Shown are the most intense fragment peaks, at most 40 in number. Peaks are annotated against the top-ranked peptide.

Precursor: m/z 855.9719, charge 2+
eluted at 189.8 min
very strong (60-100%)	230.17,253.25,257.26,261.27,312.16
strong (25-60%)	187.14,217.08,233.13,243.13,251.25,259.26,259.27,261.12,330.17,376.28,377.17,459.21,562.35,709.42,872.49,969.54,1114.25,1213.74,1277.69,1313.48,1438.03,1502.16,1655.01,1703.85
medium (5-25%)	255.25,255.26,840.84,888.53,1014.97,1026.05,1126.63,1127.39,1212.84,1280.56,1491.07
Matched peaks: 217.08 = b2 | 230.17 = whole tag | 312.16 = b3-H2O | 330.17 = b3 | 376.28 = y1 | 459.21 = b4 | 562.35 = y2 | 709.42 = y3 | 872.49 = y4 | 969.54 = y5
First choice: DTLEVALPYFWK[TMT6plex]
Conf.: almost certain
Mods: a TMT 6/10/11-plex tag on K12
Monoisotopic mass: 1709.9231 Da
Intensity explained: 33%
Cleavages seen: 8 of 11
From protein: Elongation factor 1-gamma (MGAL_10B038562, A0A8B6FH66)
Species: Mytilus galloprovincialis
Neutral mass: 1709.929 Da
Residues the ladder does not order: D1-T2, V5-L7

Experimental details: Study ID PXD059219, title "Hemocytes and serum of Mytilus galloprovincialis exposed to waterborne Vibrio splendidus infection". The sample analysed here came from Mytilus galloprovincialis. Mediterranean mussels were challenged with waterborne Vibrio splendidus for 24 hours and hemolymph proteomes were compared with unchallenged controls. Hemocytes and serum were analysed separately, each as a TMT 10-plex of 5 control and 5 infected pools, fractionated into 8 high-pH fractions. The sample: run type: fraction series; material: hemocytes; tmt mix: 5 control and 5 Vibrio splendidus infected pools; fraction: high pH fraction 6. Peptides were produced with trypsin as the protease. The experiment used LTQ Orbitrap Elite as its mass spectrometer.